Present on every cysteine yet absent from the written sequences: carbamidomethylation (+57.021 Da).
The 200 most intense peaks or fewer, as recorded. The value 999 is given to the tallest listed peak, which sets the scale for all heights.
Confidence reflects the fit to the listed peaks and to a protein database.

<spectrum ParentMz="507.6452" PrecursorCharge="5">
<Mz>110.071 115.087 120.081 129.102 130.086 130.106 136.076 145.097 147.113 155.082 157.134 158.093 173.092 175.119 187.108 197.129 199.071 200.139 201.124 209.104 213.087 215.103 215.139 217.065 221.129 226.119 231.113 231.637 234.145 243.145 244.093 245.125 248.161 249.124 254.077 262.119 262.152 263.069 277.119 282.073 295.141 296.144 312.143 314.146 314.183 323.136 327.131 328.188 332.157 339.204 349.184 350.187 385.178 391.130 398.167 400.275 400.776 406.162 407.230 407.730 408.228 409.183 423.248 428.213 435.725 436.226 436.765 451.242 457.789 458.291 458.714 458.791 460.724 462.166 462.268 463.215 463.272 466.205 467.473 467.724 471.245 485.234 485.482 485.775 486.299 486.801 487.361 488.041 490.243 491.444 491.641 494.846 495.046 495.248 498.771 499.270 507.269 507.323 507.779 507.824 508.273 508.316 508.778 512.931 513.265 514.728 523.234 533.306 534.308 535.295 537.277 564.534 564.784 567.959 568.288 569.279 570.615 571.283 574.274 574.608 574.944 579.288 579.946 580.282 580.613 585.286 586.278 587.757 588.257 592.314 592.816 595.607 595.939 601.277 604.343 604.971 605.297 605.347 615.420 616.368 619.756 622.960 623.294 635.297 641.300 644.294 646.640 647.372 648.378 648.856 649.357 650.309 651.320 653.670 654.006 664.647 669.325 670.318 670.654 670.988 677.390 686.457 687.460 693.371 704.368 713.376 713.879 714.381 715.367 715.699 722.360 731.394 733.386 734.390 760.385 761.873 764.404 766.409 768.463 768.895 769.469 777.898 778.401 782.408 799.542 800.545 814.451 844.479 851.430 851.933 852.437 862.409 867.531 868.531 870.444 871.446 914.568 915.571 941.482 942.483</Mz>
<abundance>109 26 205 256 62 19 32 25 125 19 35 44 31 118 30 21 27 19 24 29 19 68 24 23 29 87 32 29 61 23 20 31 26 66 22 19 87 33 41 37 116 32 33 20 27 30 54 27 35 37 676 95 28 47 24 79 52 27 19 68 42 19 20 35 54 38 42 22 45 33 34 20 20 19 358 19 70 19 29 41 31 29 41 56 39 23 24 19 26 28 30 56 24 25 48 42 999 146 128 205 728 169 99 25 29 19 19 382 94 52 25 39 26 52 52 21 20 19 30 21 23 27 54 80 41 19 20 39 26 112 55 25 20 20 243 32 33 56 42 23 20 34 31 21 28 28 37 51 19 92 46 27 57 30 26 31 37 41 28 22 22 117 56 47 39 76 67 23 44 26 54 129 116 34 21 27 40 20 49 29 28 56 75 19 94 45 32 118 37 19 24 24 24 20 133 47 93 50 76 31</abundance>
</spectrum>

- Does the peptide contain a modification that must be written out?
  Yes. To report: oxidation on M1.

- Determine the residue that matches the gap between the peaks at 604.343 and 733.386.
  Between the peaks lies a gap of 129.043, matching glutamate (E), for which the residue mass is 129.043.

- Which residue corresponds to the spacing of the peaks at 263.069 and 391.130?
  That is a gap of 128.061, so it matches glutamine (Q) (residue mass 128.059).

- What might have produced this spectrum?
  M[Oxidation]DQANKEFEELNKAHEAALSSR, 0.99

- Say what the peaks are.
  [(175.119, "y1 +R"), (262.152, "y2 +S"), (349.184, "y3 +S"), (462.268, "y4 +L"), (231.637, "y4(2+)"), (533.306, "y5 +A"), (604.343, "y6 +A"), (733.386, "y7 +E"), (870.444, "y8 +H"), (435.725, "y8(2+)"), (941.482, "y9 +A"), (471.245, "y9(2+)"), (535.295, "y10(2+) +K"), (592.314, "y11(2+) +N"), (648.856, "y12(2+) +L"), (713.376, "y13(2+) +E"), (777.898, "y14(2+) +E"), (851.430, "y15(2+) +F"), (567.959, "y15(3+)"), (653.670, "y17(3+) +KE"), (715.367, "y19(3+) +AN"), (263.069, "b2 +M[Oxidation]D"), (391.130, "b3 +Q"), (462.166, "b4 +A"), (619.756, "b10(2+)"), (601.277, "b15(3+)"), (644.294, "b16(3+) +E"), (158.093, "y1-17"), (245.125, "y2-17"), (332.157, "y3-17"), (704.368, "y13-18(2+)"), (768.895, "y14-18(2+)"), (199.071, "b2-64"), (327.131, "b3-64"), (398.167, "b4-64"), (494.846, "parent-64(5+)"), (200.139, "int(KA)"), (201.124, "int(LS)"), (209.104, "int(AH)"), (243.145, "int(NK)"), (244.093, "int(DQ)"), (249.124, "int(EF-28)"), (277.119, "int(EF)"), (314.146, "int(QAN)"), (314.183, "int(ANK)"), (406.162, "int(EFE)"), (409.183, "int(AHEA)"), (451.242, "int(NKAH)"), (110.071, "imm. H"), (120.081, "imm. F"), (350.187, "y3 isotope"), (436.226, "y8(2+) isotope"), (463.272, "y4 isotope"), (495.046, "parent-64(5+) isotope"), (495.248, "parent-64(5+) 2nd isotope"), (534.308, "y5 isotope"), (568.288, "y15(3+) isotope"), (592.816, "y11(2+) isotope"), (605.347, "y6 isotope"), (649.357, "y12(2+) isotope"), (654.006, "y17(3+) isotope"), (713.879, "y13(2+) isotope"), (714.381, "y13(2+) 2nd isotope"), (715.699, "y19(3+) isotope"), (734.390, "y7 isotope"), (778.401, "y14(2+) isotope"), (851.933, "y15(2+) isotope"), (852.437, "y15(2+) 2nd isotope"), (871.446, "y8 isotope"), (942.483, "y9 isotope")]

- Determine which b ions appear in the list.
  b2, b3, b4, b10, b15 and b16.